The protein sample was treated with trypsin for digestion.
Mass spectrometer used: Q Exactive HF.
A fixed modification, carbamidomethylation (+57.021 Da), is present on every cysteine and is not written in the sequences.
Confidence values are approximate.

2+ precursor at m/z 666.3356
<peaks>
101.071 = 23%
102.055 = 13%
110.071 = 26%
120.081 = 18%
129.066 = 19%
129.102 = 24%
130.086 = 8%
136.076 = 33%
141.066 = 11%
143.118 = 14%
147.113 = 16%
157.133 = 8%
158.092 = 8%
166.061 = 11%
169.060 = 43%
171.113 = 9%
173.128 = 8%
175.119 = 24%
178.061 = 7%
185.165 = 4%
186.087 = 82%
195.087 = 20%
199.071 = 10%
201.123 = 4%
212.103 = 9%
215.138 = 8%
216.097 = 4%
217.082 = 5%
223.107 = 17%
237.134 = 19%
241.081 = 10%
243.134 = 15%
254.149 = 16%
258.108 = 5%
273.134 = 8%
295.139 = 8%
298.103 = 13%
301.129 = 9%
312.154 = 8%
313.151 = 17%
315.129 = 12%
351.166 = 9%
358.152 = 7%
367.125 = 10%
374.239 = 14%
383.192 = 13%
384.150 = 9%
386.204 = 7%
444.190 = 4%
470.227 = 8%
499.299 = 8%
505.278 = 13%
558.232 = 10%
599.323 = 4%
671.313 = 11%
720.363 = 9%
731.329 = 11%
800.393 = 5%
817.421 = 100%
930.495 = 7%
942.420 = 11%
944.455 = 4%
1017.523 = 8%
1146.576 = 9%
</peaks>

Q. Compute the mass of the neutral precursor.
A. 1330.657 Da, obtained as 2 × (m/z − 1.00728).

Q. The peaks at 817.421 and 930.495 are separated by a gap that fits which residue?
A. For a gap of 113.074, the match is leucine or isoleucine (L/I), with residue mass 113.084.

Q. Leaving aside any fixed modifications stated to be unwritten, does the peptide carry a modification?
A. The answer is no.

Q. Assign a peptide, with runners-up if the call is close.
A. GQESLPSQMNLK
Conf.: almost certain

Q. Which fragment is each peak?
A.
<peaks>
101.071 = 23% imm(Q)
102.055 = 13% imm(E)
110.071 = 26% unknown
120.081 = 18% unknown
129.066 = 19% unknown
129.102 = 24% y1-H2O
130.086 = 8% y1-NH3
136.076 = 33% unknown
141.066 = 11% unknown
143.118 = 14% unknown
147.113 = 16% y1
157.133 = 8% unknown
158.092 = 8% a2
166.061 = 11% unknown
169.060 = 43% b2-NH3
171.113 = 9% unknown
173.128 = 8% unknown
175.119 = 24% unknown
178.061 = 7% unknown
185.165 = 4% unknown
186.087 = 82% b2
195.087 = 20% unknown
199.071 = 10% unknown
201.123 = 4% unknown
212.103 = 9% unknown
215.138 = 8% unknown
216.097 = 4% unknown
217.082 = 5% unknown
223.107 = 17% unknown
237.134 = 19% unknown
241.081 = 10% unknown
243.134 = 15% unknown
254.149 = 16% unknown
258.108 = 5% unknown
273.134 = 8% unknown
295.139 = 8% internal PSQ-H2O
298.103 = 13% b3-NH3
301.129 = 9% unknown
312.154 = 8% unknown
313.151 = 17% internal PSQ
315.129 = 12% b3
351.166 = 9% unknown
358.152 = 7% unknown
367.125 = 10% unknown
374.239 = 14% y3
383.192 = 13% unknown
384.150 = 9% b4-H2O
386.204 = 7% unknown
444.190 = 4% internal PSQM
470.227 = 8% unknown
499.299 = 8% unknown
505.278 = 13% y4
558.232 = 10% internal PSQMN
599.323 = 4% unknown
671.313 = 11% internal PSQMNL
720.363 = 9% y6
731.329 = 11% unknown
800.393 = 5% y7-NH3
817.421 = 100% y7
930.495 = 7% y8
942.420 = 11% unknown
944.455 = 4% unknown
1017.523 = 8% y9
1146.576 = 9% y10
</peaks>

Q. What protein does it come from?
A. Peptidase A1 domain-containing protein (LOC100805927, I1JQ75), residues 238 to 249; it is shared, with other genes numbering 1.

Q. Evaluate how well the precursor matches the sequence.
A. From the calculated m/z, 666.3348, an error of +1.2 ppm follows.